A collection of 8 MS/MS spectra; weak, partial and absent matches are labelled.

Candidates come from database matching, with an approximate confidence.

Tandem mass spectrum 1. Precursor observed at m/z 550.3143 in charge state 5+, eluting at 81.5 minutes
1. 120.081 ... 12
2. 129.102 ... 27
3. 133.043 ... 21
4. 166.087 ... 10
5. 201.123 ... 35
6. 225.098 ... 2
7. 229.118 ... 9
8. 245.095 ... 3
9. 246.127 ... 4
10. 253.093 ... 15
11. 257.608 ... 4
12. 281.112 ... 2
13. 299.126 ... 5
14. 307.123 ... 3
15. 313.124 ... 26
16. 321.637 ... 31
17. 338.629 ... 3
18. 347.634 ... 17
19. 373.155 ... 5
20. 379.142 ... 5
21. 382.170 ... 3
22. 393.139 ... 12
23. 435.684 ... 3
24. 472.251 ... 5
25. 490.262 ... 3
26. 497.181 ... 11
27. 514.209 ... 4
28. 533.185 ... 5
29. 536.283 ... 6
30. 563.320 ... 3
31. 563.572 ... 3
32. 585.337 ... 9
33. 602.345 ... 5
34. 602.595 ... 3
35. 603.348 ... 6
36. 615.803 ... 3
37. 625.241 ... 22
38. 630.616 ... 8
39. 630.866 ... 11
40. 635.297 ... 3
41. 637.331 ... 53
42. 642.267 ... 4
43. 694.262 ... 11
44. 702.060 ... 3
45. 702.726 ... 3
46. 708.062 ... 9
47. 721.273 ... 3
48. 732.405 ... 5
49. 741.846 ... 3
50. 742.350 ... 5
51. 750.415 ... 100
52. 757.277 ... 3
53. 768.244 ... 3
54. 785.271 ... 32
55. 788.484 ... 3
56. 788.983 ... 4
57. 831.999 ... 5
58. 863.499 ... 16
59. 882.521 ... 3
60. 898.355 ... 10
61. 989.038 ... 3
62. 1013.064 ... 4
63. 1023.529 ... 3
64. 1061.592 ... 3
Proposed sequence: DILGVKPTC(cam)TSDELKKAYRKLALK
Reliability: fairly high
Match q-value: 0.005; Specificity: one end was not made by the enzyme
Fragment ions: {"129.10": "y1-H2O", "133.04": "immonium C(cam)", "201.12": "a2", "229.12": "b2", "708.06": "y18+++", "788.48": "y13++", "788.98": "y13++ isotope", "832.00": "y14++", "882.52": "y15++", "1013.06": "y17++", "1061.59": "y18++"}

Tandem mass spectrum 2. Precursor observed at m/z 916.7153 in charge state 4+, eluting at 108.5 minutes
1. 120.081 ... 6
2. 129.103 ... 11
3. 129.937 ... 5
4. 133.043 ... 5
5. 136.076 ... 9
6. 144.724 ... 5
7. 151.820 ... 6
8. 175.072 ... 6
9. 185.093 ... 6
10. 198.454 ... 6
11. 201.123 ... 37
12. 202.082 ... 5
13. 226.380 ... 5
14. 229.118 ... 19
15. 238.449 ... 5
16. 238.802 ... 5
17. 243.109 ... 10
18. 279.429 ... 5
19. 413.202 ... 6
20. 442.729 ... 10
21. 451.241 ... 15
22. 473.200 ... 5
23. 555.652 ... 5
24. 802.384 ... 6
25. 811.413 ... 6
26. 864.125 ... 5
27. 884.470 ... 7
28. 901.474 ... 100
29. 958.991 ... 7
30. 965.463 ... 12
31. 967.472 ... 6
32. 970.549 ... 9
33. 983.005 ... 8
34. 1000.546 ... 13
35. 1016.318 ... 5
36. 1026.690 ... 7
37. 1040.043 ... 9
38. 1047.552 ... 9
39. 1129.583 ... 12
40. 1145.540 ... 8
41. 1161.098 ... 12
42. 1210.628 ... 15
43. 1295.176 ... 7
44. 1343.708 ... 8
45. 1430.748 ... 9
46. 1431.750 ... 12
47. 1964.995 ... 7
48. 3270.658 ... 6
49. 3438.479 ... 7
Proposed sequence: DITTENQTELVVN(deam)QIYNEKSTLEVPERVLNSS
Reliability: medium
Alternatives: DITTENQTELVVNQ(deam)IYNEKSTLEVPERVLNSS, very low; DITTENQTELVVNQIYN(deam)EKSTLEVPERVLNSS, very low
Fragment ions for the leading candidate: {"136.08": "immonium Y", "175.07": "y2-H2O", "201.12": "a2", "202.08": "int. NS", "229.12": "b2", "243.11": "int. NQ", "413.20": "b4-H2O", "442.73": "y8-NH3++", "451.24": "y8++", "473.20": "int. TENQ", "901.47": "y8", "983.01": "y17++", "1000.55": "y9", "1129.58": "y10", "1145.54": "b10", "1161.10": "y20++", "1210.63": "y21++", "1343.71": "y12", "1430.75": "y13", "1431.75": "y25++", "1965.00": "y17"}

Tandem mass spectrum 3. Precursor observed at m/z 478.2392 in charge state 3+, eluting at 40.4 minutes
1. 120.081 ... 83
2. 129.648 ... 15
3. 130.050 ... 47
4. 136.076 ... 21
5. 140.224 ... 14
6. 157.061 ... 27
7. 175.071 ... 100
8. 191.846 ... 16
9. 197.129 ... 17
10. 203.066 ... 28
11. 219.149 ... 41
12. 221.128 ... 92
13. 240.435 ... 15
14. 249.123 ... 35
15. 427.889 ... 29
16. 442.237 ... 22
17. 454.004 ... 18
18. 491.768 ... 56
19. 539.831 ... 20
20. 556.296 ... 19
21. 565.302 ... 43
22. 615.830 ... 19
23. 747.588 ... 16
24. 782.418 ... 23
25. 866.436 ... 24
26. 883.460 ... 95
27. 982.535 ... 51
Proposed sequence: DSTFVTSRKTQY
Reliability: fairly high
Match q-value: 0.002; Specificity: one end was not made by the enzyme
Fragment ions: {"120.08": "immonium F", "136.08": "immonium Y", "175.07": "a2", "203.07": "b2", "221.13": "int. TF-CO", "249.12": "int. TF", "442.24": "y7++", "491.77": "y8++", "556.30": "y9-H2O++", "565.30": "y9++", "615.83": "y10++", "782.42": "y6", "866.44": "y7-NH3", "883.46": "y7", "982.54": "y8"}

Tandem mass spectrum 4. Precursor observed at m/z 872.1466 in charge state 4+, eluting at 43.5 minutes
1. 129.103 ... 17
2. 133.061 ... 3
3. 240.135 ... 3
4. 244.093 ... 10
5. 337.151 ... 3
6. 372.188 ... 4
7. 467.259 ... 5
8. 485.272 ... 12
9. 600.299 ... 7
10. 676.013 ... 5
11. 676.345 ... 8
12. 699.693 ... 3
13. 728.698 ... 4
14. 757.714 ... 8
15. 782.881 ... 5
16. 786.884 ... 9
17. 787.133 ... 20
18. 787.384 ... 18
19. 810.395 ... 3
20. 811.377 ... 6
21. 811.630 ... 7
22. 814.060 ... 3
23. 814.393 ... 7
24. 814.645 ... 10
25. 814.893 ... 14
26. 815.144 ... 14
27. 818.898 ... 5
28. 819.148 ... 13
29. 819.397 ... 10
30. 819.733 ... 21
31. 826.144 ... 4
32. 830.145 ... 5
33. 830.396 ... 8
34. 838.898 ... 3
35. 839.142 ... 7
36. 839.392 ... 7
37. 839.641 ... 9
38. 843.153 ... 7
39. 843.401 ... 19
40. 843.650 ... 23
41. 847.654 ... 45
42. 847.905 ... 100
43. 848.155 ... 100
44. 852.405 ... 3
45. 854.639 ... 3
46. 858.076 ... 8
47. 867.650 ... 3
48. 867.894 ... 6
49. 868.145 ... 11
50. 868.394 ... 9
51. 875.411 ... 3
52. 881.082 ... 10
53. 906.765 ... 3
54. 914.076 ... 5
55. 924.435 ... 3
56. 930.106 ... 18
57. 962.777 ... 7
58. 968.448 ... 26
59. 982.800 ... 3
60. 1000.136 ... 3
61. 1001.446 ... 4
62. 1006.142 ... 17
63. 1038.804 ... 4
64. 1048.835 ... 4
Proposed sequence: unassigned

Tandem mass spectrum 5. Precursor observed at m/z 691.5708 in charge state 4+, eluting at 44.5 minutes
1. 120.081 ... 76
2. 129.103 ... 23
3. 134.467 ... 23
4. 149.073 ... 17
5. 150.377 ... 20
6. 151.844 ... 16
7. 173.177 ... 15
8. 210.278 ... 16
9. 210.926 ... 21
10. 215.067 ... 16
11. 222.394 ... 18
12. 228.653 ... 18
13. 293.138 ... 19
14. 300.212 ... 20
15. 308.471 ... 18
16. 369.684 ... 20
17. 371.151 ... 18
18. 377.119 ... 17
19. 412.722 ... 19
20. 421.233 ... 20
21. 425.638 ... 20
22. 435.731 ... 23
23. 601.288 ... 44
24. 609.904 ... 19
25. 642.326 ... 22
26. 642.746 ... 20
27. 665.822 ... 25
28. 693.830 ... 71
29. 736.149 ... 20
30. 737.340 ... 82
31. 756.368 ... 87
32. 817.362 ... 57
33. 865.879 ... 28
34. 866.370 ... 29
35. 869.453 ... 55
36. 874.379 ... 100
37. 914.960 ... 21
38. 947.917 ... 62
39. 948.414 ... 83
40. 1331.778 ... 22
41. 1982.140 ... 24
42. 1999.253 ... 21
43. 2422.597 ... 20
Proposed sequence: EERVQNIFNC(cam)SGQESSAGGRRASHS
Reliability: fairly high
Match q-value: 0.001; Specificity: one end was not made by the enzyme
Fragment ions: {"120.08": "immonium F", "369.68": "b6-H2O++", "601.29": "y12++", "642.33": "b5", "693.83": "y14++", "737.34": "y15++", "756.37": "b6", "817.36": "y16++", "869.45": "b7", "874.38": "y17++", "947.92": "y18++", "948.41": "y18++ isotope"}

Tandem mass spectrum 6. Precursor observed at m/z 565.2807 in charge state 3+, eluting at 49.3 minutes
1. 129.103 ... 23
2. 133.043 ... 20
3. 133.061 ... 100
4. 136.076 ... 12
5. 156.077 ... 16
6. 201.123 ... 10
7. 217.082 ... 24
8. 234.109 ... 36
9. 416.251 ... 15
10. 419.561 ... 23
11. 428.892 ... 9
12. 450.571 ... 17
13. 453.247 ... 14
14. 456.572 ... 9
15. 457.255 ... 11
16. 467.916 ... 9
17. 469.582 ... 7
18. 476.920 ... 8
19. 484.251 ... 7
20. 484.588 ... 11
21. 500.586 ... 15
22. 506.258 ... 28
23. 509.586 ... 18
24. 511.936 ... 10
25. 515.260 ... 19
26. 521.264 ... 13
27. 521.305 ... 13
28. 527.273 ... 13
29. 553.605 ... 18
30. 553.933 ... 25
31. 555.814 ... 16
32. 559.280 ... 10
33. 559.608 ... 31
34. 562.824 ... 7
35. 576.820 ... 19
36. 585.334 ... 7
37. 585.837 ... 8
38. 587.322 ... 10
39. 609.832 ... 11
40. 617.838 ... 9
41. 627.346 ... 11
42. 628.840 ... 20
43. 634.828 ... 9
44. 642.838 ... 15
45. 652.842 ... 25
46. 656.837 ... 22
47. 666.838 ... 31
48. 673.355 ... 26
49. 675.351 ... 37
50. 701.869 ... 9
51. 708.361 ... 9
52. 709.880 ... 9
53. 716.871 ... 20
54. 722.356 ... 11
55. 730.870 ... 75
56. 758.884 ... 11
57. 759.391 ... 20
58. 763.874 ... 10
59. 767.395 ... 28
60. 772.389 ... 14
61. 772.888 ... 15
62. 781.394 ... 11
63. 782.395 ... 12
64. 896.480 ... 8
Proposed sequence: DLRLRMQKC(cam)MQTN
Reliability: fairly high
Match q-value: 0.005; Specificity: one end was not made by the enzyme
Fragment ions: {"133.04": "immonium C(cam)", "133.06": "y1", "201.12": "a2", "217.08": "y2-NH3", "234.11": "y2", "457.26": "b7++", "521.31": "b8++", "559.28": "p-H2O+++", "559.61": "p-NH3+++", "666.84": "b10++", "722.36": "b11-NH3++", "730.87": "b11++", "772.39": "b12-H2O++", "772.89": "b12-H2O++ isotope", "781.39": "b12++", "896.48": "b7-NH3"}

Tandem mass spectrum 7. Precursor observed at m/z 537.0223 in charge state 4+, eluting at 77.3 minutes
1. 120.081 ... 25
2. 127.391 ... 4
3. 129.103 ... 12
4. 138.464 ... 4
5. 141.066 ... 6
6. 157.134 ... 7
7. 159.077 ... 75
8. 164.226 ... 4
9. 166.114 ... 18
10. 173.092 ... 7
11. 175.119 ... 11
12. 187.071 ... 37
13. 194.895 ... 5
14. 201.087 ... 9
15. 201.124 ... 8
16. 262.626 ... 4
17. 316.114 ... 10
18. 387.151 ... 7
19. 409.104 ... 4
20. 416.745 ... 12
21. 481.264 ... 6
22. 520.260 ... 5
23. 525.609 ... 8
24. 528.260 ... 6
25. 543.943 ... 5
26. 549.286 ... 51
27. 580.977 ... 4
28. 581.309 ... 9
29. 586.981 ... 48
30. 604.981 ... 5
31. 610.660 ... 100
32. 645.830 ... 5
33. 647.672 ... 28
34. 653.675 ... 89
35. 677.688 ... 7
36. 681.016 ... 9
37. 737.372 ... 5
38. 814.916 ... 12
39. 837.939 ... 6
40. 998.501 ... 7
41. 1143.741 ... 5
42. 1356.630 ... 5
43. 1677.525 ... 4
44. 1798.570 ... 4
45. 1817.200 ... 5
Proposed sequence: DAEAIAQREAEELMKERR
Reliability: high
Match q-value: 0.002; Specificity: one end was not made by the enzyme
Fragment ions: {"159.08": "a2", "166.11": "y2++", "173.09": "int. AE-CO", "175.12": "y1", "187.07": "b2", "201.09": "int. AE", "316.11": "b3", "387.15": "b4", "416.75": "y6++", "481.26": "y7++", "525.61": "y12+++", "528.26": "b10++", "549.29": "y13+++", "581.31": "y9++", "586.98": "y14+++", "610.66": "y15+++", "645.83": "y10++", "653.68": "y16+++", "814.92": "y13-NH3++"}

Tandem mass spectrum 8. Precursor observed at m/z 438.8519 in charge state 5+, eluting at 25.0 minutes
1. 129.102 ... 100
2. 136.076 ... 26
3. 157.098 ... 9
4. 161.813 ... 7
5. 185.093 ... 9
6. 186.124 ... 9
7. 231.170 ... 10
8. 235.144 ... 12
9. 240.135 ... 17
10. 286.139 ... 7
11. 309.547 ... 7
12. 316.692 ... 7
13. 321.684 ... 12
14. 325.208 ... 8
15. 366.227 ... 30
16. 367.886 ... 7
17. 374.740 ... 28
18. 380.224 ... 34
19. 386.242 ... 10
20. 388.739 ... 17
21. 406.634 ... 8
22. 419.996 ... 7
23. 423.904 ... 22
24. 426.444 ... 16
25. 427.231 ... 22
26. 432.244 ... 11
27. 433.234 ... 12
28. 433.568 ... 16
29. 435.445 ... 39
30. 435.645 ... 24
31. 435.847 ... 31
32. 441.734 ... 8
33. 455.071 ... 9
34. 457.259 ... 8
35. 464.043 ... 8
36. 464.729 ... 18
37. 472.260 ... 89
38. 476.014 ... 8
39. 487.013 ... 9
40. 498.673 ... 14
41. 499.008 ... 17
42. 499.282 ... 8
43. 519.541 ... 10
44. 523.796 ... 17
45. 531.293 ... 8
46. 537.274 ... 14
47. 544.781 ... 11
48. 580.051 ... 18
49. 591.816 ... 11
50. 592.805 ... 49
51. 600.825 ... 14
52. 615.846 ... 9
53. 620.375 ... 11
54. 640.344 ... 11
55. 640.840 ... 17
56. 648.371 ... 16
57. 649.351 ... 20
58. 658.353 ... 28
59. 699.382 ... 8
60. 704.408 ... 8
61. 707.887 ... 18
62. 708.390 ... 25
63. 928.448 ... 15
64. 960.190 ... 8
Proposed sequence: KKEKYVPSEQRKSDQKLV
Reliability: fairly high
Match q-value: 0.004; Specificity: one end was not made by the enzyme
Fragment ions: {"129.10": "b2++", "136.08": "immonium Y", "231.17": "y2", "367.89": "y9+++", "380.22": "b6-NH3++", "386.24": "b3", "388.74": "b6++", "435.45": "p-NH3^5", "435.65": "p-NH3^5 isotope", "435.85": "p-NH3^5 2nd isotope", "472.26": "y12+++", "600.83": "b10-NH3++", "615.85": "y10++", "699.38": "y12-NH3++", "707.89": "y12++", "708.39": "y12++ isotope"}

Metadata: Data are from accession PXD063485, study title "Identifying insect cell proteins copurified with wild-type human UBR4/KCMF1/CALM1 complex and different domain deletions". The sample was prepared from Trichoplusia ni. The sample: strain: High Five cells; material: purified recombinant human UBR4/KCMF1/CALM1 complex with copurified insect proteins; extract: HisTrap affinity and size-exclusion purification. Proteolysis was carried out with Asp-N. Acquisition: HCD on Orbitrap Exploris 480.